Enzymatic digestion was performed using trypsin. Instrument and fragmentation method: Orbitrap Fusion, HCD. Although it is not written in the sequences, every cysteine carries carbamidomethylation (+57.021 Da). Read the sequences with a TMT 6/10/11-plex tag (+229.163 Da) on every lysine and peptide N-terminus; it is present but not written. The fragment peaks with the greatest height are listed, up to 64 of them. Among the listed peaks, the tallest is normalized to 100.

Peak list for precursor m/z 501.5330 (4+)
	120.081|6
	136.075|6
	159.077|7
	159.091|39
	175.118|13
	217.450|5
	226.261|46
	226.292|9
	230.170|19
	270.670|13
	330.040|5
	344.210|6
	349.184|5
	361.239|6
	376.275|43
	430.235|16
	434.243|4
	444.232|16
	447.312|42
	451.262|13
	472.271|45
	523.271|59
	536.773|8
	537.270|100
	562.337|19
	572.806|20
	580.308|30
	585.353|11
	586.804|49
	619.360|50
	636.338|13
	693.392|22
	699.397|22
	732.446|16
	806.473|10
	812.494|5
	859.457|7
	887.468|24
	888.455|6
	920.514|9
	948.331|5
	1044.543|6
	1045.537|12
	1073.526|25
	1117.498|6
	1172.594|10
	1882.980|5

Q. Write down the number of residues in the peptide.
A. 13 residues long.

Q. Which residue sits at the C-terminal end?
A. Lysine, symbol K.

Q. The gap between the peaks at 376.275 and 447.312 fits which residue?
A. The two peaks differ by 71.037; this matches alanine (A), residue mass 71.037.

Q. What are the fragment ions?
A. 159.09: imm W; 230.17: whole tag; 376.28: y1; 444.23: b5^2+; 447.31: y2; 537.27: b6^2+; 562.34: y3; 586.80: b7^2+; 619.36: y4; 636.34: b8^2+; 732.45: y5; 1045.54: a6; 1073.53: b6; 1172.59: b7

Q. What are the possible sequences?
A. REEGWWVVIGDAK, probability 99%

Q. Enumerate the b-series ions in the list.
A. b5, b6, b7 and b8.

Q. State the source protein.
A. U5 small nuclear ribonucleoprotein 200 kDa helicase (SNRNP200, O75643), residues 2060 to 2072.

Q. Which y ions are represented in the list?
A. y1, y2, y3, y4 and y5.